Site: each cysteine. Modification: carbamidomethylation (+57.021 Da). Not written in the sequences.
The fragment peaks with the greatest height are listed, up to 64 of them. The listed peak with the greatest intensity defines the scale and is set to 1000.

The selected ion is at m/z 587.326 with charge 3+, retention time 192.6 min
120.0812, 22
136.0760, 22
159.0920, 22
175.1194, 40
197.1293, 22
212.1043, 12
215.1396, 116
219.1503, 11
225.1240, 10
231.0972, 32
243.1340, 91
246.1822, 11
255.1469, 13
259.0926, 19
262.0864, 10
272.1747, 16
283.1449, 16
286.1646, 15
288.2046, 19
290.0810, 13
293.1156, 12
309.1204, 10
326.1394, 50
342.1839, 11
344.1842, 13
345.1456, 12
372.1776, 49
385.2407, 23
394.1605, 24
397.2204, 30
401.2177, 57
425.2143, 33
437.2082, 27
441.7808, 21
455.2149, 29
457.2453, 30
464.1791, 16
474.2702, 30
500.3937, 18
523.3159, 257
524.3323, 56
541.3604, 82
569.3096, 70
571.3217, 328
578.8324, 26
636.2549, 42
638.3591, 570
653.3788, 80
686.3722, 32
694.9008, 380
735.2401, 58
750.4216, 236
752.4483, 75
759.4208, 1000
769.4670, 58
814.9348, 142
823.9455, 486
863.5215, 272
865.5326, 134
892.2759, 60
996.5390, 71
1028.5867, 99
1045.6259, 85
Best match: LEEITEYLVEPLRR
Estimated confidence: 99%
Other contenders: none
Formula: C79H130N20O25
Protein: AP complex subunit beta (BN1205_090420, B9QK09)
Position in protein: 115-128
Observed mass: 1758.956 Da
Fragment matches: y(1) 175.1194 | y(4) 541.3604 | y(6) 769.4670 | y(6)^2+ 385.2407 | y(7)^2+ 441.7808 | y(8) 1045.6259 | y(8)^2+ 523.3159 | y(10)^2+ 638.3591 | y(11)^2+ 694.9008 | y(12)^2+ 759.4208 | y(13)^2+ 823.9455 | b(2) 243.1340 | b(3) 372.1776 | y(4)-NH3 524.3323 | y(5)-NH3 653.3788 | y(6)-NH3 752.4483 | y(7)-NH3 865.5326 | y(8)-NH3 1028.5867 | y(9)-H2O^2+ 578.8324 | y(12)-H2O^2+ 750.4216 | y(13)-H2O^2+ 814.9348 | b(2)-H2O 225.1240 | a(2) 215.1396 | a(3) 344.1842 | internal TE 231.0972 | internal EE 259.0926 | internal EY 293.1156 | internal TEY 394.1605 | Imm-Y 136.0760

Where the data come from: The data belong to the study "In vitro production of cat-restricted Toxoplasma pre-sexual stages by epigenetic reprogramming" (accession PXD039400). Species in the dataset: Homo sapiens and Toxoplasma gondii RH. Recorded for this sample: strain: RH AP2XII-1 mAID / AP2XI-2 mAID; material: infected human foreskin fibroblast cells; genotype: AP2XII-1 and AP2XI-2 conditional double knockdown (auxin-inducible degron); treatment: indole-3-acetic acid (AP2 depletion); time: 48 h; medium: DMEM with 10% fetal bovine serum. Proteolytic enzyme: trypsin. Data were collected on Q Exactive HF.